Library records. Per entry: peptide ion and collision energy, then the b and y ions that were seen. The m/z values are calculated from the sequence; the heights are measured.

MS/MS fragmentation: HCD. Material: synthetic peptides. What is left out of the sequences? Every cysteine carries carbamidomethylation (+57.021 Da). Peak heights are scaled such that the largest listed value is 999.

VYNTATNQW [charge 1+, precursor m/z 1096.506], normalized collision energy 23
(263.139, 15) b2
(333.156, 143) y2
(377.182, 44) b3
(447.199, 166) y3
(478.230, 86) b4
(548.246, 376) y4
(549.267, 276) b5
(619.283, 205) y5
(650.314, 236) b6
(720.331, 210) y6
(764.357, 381) b7
(834.374, 213) y7
(892.416, 999) b8
(997.437, 23) y8

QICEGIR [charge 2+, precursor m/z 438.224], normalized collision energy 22
(175.119, 212) y1
(242.150, 155) b2
(288.203, 45) y2
(317.652, 725) y5++
(345.224, 560) y3
(374.195, 42) y6++
(402.181, 15) b3
(474.267, 520) y4
(634.298, 999) y5
(701.329, 6) b6
(747.382, 48) y6

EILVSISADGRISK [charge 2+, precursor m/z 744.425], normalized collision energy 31
(147.113, 165) y1
(234.145, 65) y2
(243.134, 574) b2
(356.218, 437) b3
(455.286, 126) b4
(473.769, 50) y9++
(517.285, 153) y10++
(542.318, 96) b5
(560.352, 183) y5
(566.820, 111) y11++
(623.362, 178) y12++
(675.378, 110) y6
(746.416, 163) y7
(833.448, 594) y8
(946.532, 258) y9
(1033.564, 999) y10
(1132.632, 358) y11
(1245.716, 149) y12